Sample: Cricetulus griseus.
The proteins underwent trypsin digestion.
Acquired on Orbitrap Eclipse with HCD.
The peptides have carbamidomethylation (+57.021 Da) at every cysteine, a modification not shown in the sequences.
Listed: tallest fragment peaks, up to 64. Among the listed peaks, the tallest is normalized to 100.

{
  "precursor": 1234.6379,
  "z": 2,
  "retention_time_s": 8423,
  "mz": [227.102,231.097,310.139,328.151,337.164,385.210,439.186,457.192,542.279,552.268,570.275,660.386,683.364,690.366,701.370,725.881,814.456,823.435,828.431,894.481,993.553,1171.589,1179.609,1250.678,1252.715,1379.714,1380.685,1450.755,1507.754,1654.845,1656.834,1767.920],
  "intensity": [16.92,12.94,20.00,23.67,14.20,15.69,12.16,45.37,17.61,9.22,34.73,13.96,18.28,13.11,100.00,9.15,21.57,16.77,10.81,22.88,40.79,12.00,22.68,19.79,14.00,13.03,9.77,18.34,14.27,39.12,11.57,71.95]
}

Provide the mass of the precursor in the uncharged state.
The neutral mass is 2467.261 Da, from (m/z − 1.00728) × 2.

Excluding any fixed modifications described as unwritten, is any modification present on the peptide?
No, there is none to report.

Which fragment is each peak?
| m/z | ion |
|---|---|
| 227.102 | internal PE |
| 231.097 | internal ET |
| 310.139 | internal PET-H2O |
| 328.151 | internal PET |
| 337.164 | b4 |
| 457.192 | internal PETE |
| 570.275 | internal PETEL |
| 660.386 | b7 |
| 683.364 | y6-H2O |
| 690.366 | b13++ |
| 701.370 | y6 |
| 725.881 | b14++ |
| 814.456 | y7 |
| 823.435 | b8 |
| 894.481 | b9 |
| 993.553 | b10 |
| 1179.609 | b11 |
| 1250.678 | b12 |
| 1379.714 | b13 |
| 1450.755 | b14 |
| 1507.754 | b15 |
| 1654.845 | b16 |
| 1767.920 | b17 |

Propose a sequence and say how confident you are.
GHAAPILYAVWAEAGFLPETELL (prob. 0.99)

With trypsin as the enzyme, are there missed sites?
No site was missed.

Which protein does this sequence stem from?
Transketolase (Tkt, G3GUU5), residues 76 to 98.

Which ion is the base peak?
The peak at m/z 701.370 belongs to y6, i.e. the last 6 residues (PETELL), charge 1+.

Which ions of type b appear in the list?
b4, b7, b8, b9, b10, b11, b12, b13, b14, b15, b16 and b17.